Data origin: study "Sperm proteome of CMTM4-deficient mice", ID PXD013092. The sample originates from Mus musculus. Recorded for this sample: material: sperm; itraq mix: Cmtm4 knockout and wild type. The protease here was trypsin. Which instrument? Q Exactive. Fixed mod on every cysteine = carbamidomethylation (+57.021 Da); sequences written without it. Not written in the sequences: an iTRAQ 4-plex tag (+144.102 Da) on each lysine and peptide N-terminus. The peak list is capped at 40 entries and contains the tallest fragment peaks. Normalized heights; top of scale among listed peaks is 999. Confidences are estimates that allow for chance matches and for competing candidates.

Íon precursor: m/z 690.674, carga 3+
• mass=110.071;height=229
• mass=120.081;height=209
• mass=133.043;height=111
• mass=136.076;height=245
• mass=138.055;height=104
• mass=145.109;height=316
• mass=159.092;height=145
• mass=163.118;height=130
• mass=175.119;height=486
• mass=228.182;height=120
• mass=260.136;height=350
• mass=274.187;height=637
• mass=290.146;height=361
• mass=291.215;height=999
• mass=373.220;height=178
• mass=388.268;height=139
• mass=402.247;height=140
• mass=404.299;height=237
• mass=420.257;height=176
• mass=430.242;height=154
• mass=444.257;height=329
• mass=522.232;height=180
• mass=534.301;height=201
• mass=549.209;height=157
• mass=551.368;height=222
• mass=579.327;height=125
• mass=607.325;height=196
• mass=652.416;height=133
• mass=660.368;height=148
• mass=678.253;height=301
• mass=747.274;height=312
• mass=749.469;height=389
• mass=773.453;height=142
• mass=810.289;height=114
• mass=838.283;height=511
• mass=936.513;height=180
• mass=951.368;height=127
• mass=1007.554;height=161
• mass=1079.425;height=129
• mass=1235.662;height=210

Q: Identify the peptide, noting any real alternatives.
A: DCEECIQLEPTFIK (high)

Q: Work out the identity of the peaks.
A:
120.081 → F immonium
133.043 → C(cam) immonium
145.109 → intact tag
260.136 → b1
274.187 → y1-NH3
291.215 → y1
404.299 → y2
549.209 → b3
551.368 → y3
652.416 → y4
678.253 → b4
749.469 → y5
810.289 → a5
838.283 → b5
951.368 → b6
1079.425 → b7

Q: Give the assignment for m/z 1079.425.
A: m/z 1079.425 is b7: the first 7 residues (DCEECIQ), charge 1+.

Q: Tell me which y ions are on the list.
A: y1, y2, y3, y4 and y5.